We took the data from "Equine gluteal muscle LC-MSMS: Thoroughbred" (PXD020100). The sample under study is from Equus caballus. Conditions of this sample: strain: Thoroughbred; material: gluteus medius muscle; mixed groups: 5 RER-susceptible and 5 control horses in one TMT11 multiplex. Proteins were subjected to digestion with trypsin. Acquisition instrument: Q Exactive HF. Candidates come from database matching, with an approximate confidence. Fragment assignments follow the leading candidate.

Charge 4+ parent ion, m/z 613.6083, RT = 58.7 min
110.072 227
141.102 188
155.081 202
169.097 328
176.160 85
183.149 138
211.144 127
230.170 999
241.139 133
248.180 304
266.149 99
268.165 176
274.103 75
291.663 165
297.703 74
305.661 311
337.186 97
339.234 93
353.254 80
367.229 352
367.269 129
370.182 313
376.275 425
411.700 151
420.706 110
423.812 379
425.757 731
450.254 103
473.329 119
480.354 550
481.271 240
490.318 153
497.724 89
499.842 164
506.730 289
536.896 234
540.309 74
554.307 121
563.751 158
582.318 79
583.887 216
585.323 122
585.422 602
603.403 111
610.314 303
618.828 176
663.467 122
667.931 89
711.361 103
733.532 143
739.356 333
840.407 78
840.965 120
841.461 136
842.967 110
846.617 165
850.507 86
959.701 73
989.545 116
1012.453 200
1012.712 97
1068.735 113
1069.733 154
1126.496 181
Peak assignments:
mz,ion
376.275,y_1
733.532,y_2
367.269,y_2++
846.617,y_3
423.812,y_3++
959.701,y_4
480.354,y_4++
536.896,y_5++
585.422,y_6++
663.467,y_8++
367.229,b_1
481.271,b_2
241.139,b_2++
610.314,b_3
305.661,b_3++
739.356,b_4
370.182,b_4++
840.407,b_5
420.706,b_5++
1012.453,b_7
506.730,b_7++
1126.496,b_8
563.751,b_8++
411.700,b_5-H2O++
497.724,b_7-H2O++
339.234,a_1
582.318,a_3
711.361,a_4
155.081,int. GP
183.149,int. PL-CO
211.144,int. PL
268.165,int. GPL
274.103,int. TGD
110.072,imm. H
230.170,cleaved tag
Match: (tmt)-HNEETGDNVGPLIIK(tmt)K(tmt), probability 99%
Modifications: a TMT 6/10/11-plex tag on the N-terminus, a TMT 6/10/11-plex tag on K15 and a TMT 6/10/11-plex tag on K16
Elemental formula: C100[13C]12H186N25[15N]3O32
Precursor error: -2.5 ppm
Observed mass: 2450.404 Da
Order taken from the database: G6-D7, V9-G10